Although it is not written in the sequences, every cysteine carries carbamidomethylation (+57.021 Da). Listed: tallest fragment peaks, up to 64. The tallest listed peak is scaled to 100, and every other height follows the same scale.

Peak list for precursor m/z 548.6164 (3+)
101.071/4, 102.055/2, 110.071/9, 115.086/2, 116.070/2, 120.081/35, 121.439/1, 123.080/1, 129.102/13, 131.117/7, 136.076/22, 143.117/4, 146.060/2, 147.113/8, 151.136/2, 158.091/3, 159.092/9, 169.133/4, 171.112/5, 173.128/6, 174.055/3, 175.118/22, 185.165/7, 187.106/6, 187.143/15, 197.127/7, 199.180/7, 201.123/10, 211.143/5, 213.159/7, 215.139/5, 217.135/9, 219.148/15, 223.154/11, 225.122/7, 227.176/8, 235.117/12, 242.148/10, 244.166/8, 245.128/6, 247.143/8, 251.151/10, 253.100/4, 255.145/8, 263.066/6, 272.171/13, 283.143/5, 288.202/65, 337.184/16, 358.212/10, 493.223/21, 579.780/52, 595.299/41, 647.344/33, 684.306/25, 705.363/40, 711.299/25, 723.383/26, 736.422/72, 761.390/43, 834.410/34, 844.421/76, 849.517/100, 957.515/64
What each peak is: 101.071 is Imm-Q, 110.071 is Imm-H, 120.081 is Imm-F, 158.091 is y1-NH3, 175.118 is y1, 225.122 is b2-NH3, 242.148 is b2, 288.202 is y2, 579.780 is y9^2+, 647.344 is y5, 761.390 is y6, 844.421 is y7-CH4SO, 957.515 is y8-CH4SO
Best hit: LQFPHIM[+15.9949]NPFDLR
Match confidence: very high
Monoisotopic mass: 1642.8290 Da; Precursor mass error: -1.0 ppm; Cleavages seen: 6 of 12; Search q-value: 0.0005; Measured neutral mass: 1642.827 Da

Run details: This sample is of Polytomella sp. SAG 198.80 origin. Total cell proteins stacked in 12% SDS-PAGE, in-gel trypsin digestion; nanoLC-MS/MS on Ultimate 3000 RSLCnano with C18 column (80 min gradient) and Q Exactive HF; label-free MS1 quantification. The sample: strain: SAG 198.80; material: cells; medium: HBP medium with butyrate (1 gC/L); time: exponential growth phase. Digestion enzyme: trypsin. These spectra were measured on Q Exactive HF.